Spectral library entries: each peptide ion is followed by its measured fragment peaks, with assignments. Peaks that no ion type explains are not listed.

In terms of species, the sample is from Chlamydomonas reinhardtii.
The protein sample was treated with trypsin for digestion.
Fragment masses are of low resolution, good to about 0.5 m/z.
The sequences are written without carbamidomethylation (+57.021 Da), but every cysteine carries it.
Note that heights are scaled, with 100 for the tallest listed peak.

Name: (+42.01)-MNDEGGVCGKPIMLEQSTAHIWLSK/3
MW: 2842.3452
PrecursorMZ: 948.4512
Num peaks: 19
533.36 19 y4
646.36 42 y5 or b6
745.33 21 b7
772.64 18 y13++
783.51 26 y6
814.84 44 y22+++
854.54 20 y7
877.72 42 y15++
970.34 26 y17++
1042.68 39 y9
1043.64 24 y9 M+1
1050.37 73 y18++
1128.36 23 y20++
1156.87 100 y21++
1170.77 20 y10
1281.81 24 y11-H2O
1299.79 17 y11
1300.70 26 b12
1306.01 29 b23++
Match confidence: 99%

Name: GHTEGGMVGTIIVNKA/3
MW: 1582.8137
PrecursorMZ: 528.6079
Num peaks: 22
332.21 4 y3
385.33 8 b8++
431.32 10 y4
432.33 2 y4 M+1
455.35 8 b10-H2O++
499.23 100 b15+++
511.90 35 b11-H2O++
520.77 6 b11++
544.39 18 y5
545.39 4 y5 M+1
568.46 8 b12-H2O++
577.15 23 b12++
626.96 7 b13++
657.42 2 y6
670.31 6 b7
671.34 2 b7 M+1
684.02 5 b14++
748.12 22 b15++
769.35 4 b8
815.50 7 y8
826.40 2 b9
927.43 2 b10
Match confidence: 99%